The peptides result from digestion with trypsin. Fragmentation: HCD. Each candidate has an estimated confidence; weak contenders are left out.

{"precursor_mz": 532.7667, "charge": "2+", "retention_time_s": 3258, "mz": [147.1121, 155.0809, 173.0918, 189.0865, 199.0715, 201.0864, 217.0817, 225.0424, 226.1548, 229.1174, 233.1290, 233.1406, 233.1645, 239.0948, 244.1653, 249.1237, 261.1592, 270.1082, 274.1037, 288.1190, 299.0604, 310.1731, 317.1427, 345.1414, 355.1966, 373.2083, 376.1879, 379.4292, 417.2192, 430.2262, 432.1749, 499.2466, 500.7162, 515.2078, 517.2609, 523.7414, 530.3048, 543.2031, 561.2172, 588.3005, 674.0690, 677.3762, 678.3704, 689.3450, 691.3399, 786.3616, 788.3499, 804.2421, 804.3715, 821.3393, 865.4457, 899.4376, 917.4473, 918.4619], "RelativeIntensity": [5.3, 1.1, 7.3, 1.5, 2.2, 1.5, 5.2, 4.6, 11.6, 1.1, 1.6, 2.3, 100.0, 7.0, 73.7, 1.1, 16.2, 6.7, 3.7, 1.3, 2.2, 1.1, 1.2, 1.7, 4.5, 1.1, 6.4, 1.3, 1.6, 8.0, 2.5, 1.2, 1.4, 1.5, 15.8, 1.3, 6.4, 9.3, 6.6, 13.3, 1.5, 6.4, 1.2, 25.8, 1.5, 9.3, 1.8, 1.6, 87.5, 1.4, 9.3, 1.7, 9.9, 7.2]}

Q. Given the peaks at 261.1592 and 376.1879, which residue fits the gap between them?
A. Observed 115.0287, residue mass 115.0269, matched to aspartate (D).

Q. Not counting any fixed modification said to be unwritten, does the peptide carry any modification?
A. No modification to report.

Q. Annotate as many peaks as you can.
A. 147.1121 y1; 155.0809 internal-TA-H2O; 173.0918 internal-TA; 189.0865 internal-DT-CO; 199.0715 internal-DT-H2O; 217.0817 internal-DT; 226.1548 y2-H2O; 229.1174 internal-ID; 233.1645 a2; 244.1653 y2; 261.1592 b2; 270.1082 internal-DTA-H2O; 274.1037 internal-SGE; 288.1190 internal-DTA; 317.1427 internal-TASG; 345.1414 internal-ASGE; 355.1966 y3-H2O; 373.2083 y3; 376.1879 b3; 430.2262 y4; 499.2466 y5-H2O; 517.2609 y5; 588.3005 y6; 689.3450 y7; 786.3616 y8-H2O; 804.3715 y8; 899.4376 y9-H2O; 917.4473 y9

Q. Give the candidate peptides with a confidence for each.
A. FIDTASGEPK (confidence 99%)

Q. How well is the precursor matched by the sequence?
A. Taking 532.7666 as the calculated m/z, the error equals +0.2 ppm.

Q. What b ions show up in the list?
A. b2 and b3.